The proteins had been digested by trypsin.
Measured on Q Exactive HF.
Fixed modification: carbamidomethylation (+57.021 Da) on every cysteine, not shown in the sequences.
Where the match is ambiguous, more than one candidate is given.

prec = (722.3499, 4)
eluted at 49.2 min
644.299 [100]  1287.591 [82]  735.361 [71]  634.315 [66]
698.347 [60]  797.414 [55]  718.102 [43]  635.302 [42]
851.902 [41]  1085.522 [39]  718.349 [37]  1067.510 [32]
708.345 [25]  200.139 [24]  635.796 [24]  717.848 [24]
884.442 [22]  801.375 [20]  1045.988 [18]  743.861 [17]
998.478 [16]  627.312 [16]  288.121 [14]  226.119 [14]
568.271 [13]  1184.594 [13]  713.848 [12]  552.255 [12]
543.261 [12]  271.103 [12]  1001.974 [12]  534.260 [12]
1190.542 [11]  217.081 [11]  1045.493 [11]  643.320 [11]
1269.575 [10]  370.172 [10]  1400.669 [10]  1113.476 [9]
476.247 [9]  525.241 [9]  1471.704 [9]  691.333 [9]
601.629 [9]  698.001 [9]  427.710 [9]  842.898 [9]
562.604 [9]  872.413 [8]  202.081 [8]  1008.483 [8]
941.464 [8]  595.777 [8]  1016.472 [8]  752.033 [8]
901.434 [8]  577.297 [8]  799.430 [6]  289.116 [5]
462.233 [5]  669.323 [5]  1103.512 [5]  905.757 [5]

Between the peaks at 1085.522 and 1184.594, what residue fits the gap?
Observed difference: 99.072. Matching residue: valine (V). Residue mass: 99.068.

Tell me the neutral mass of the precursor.
Neutral mass: 2885.370 Da; formula: (m/z − 1.00728) × 4.

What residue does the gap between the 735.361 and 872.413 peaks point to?
Spacing 137.052 -> histidine (H), residue mass 137.059.

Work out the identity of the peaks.
476.247 (y4), 577.297 (y5 +T), 634.315 (y6 +G), 735.361 (y7 +T), 872.413 (y8 +H), 1016.472 (y10 +SG), 1103.512 (y11 +S), 552.255 (y11^2), 1190.542 (y12 +S), 595.777 (y12^2), 1287.591 (y13 +P), 644.299 (y13^2), 708.345 (y14^2 +K), 743.861 (y15^2 +A), 801.375 (y16^2 +D), 851.902 (y17^2 +T), 568.271 (y17^3), 901.434 (y18^2 +V), 1001.974 (y21^2 +GGS), 1045.493 (y22^2 +S), 627.312 (b6), 698.347 (b7 +A), 797.414 (b8 +V), 884.442 (b9 +S), 941.464 (b10 +G), 998.478 (b11 +G), 1085.522 (b12 +S), 543.261 (b12^2), 1184.594 (b13 +V), 643.320 (b14^2 +T), 1400.669 (b15 +D), 1471.704 (b16 +A), 718.349 (y7-NH3), 427.710 (y8-H2O^2), 1269.575 (y13-H2O), 635.302 (y13-H2O^2), 635.796 (y13-NH3^2), 842.898 (y17-H2O^2), 462.233 (b10-H2O^2), 1067.510 (b12-H2O), 534.260 (b12-H2O^2), 717.848 (p-H2O^4), 718.102 (p-NH3^4), 200.139 (internal AK), 202.081 (internal SGG), 217.081 (internal SE), 226.119 (internal PQ), 288.121 (internal SEA), 289.116 (internal SGGS), 370.172 (internal GPQS), 1045.988 (y22^2 13C)

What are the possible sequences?
  KGPQSEAVSGGSVTDAKPSSSGHTGTSVDR (very high)

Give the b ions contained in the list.
b6, b7, b8, b9, b10, b11, b12, b13, b14, b15 and b16.